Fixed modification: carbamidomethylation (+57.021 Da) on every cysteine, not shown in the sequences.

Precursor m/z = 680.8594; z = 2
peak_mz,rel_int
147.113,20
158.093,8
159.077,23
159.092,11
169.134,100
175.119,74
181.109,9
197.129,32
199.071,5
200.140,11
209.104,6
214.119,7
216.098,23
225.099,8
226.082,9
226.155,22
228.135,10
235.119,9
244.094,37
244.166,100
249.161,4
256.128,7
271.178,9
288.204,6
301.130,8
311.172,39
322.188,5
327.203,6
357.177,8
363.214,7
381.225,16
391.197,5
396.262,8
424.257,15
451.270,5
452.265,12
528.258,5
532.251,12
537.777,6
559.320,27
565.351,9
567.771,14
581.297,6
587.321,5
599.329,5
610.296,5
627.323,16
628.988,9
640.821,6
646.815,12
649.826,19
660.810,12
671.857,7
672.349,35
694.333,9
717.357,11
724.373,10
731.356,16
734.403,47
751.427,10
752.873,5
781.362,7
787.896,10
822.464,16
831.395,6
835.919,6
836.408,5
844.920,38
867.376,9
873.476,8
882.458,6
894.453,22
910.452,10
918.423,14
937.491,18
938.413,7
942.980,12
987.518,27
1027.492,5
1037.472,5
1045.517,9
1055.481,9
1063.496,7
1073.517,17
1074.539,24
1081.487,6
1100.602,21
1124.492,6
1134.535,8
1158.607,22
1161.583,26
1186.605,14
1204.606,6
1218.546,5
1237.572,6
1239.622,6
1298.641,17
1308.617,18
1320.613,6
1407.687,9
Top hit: NELNRPWYIR, probability 99%
PTMs: none
Calculated monoisotopic mass: 1359.7048 Da
Share of listed intensity explained: 32%
Observed mass: 1359.704 Da
Peak annotations: y1 (175.119), y5 (734.403), b2 (244.094), precursor-NH3++ (672.349), y7-NH3 (987.518), y8++ (559.320), a2 (216.098), a9 (1158.607), y8-NH3 (1100.602), b8 (1073.517), b5 (627.323), b9 (1186.605), imm(W) (159.092), b6 (724.373), b7 (910.452), y2-NH3 (271.178), b2-H2O (226.082), y6-NH3 (873.476), b3 (357.177), y1-NH3 (158.093), precursor-H2O++ (671.857), y2 (288.204), a7 (882.458), y3 (451.270), b8-H2O++ (528.258), a5 (599.329), b5-NH3 (610.296)

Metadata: Sample origin: Bombyx mori. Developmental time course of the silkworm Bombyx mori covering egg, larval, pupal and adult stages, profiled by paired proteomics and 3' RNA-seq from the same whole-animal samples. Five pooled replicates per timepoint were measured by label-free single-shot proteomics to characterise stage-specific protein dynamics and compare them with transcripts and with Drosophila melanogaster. The sample: material: whole animal; time: egg, freshly laid (white); stage: egg. Protease: trypsin. Acquisition details: instrument Orbitrap Exploris 480, fragmentation HCD.